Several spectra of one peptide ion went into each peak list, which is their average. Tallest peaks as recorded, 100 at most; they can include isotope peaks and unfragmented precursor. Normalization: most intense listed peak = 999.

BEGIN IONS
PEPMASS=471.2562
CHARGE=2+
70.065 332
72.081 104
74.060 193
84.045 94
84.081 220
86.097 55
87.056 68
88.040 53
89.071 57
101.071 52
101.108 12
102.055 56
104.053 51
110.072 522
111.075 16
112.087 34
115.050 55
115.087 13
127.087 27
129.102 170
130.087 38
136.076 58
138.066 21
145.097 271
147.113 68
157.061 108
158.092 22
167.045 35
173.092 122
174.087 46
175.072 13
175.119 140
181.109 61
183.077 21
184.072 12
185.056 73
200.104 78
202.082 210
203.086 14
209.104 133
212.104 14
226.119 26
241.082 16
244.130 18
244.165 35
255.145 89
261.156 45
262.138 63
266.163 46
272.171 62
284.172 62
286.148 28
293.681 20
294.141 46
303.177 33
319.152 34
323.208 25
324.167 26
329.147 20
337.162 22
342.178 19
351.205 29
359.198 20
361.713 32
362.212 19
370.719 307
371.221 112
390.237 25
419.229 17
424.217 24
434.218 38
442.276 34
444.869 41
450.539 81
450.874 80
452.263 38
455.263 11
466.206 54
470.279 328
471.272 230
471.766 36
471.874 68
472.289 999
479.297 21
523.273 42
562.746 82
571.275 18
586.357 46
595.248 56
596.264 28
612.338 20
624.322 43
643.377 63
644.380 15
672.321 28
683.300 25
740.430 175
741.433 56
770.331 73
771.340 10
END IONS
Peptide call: SNPGPVKDK (confidence 99%)
Formula: C40H68N12O14 | Calculated monoisotopic mass: 940.4978 Da | Bonds covered: 6 of 8 | Taxon: Escherichia coli
Peak identities: [(70.065, "Imm-P"), (72.081, "Imm-V"), (84.081, "Imm-K-NH3"), (87.056, "Imm-N"), (88.040, "Imm-D"), (101.108, "Imm-K"), (129.102, "y1-H2O"), (130.087, "y1-NH3"), (147.113, "y1"), (174.087, "a2"), (184.072, "b2-H2O"), (185.056, "b2-NH3"), (202.082, "b2"), (203.086, "b2 iso1"), (244.130, "y2-H2O"), (262.138, "y2"), (293.681, "y5 2+"), (351.205, "PGPV internal"), (361.713, "y7-H2O 2+"), (362.212, "y7-H2O 2+ iso1"), (370.719, "y7 2+"), (371.221, "y7 2+ iso1"), (390.237, "y3"), (419.229, "y8-NH3 2+"), (479.297, "PGPVK internal"), (586.357, "y5"), (643.377, "y6"), (644.380, "y6 iso1"), (740.430, "y7"), (741.433, "y7 iso1")]

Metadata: Sample source (organism): Escherichia coli. The fragments were produced by HCD.